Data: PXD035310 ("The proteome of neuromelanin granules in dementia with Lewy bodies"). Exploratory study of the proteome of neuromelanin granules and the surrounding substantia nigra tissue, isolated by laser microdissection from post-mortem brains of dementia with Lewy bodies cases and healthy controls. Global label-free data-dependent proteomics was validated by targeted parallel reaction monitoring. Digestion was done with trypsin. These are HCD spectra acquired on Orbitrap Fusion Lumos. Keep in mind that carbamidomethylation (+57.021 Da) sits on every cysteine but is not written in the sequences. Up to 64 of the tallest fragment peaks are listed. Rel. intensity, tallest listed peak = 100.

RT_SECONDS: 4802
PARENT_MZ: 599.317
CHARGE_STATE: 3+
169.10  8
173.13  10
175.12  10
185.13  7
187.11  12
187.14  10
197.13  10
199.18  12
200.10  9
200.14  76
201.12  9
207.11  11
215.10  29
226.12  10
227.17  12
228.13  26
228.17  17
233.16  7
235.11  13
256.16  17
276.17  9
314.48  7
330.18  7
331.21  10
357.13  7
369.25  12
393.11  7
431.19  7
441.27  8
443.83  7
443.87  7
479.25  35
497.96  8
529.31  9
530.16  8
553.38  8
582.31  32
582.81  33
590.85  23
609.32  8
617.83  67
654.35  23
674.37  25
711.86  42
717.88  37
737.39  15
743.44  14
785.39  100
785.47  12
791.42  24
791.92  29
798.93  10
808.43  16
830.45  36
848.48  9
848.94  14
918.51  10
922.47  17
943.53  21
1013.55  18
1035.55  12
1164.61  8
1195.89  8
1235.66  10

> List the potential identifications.
  VDFSLAGALNAGFKETR [99%]

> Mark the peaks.
175.12 [y1], 187.11 [a2], 200.10 [internal AGA], 215.10 [b2], 276.17 [y2], 431.19 [b4-H2O], 582.31 [y11²⁺], 582.81 [y11²⁺ iso1], 609.32 [y12-NH3²⁺], 617.83 [y12²⁺], 674.37 [y13²⁺], 717.88 [y14²⁺], 737.39 [y6], 791.42 [y15²⁺], 791.92 [y15²⁺ iso1], 808.43 [y7], 848.94 [y16²⁺], 922.47 [y8], 1035.55 [y9]

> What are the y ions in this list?
y1, y2, y6, y7, y8, y9, y11, y12, y13, y14, y15 and y16.

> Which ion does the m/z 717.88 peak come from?
At m/z 717.88 the ion is y14²⁺, which denotes the last 14 residues (SLAGALNAGFKETR), charge 2+.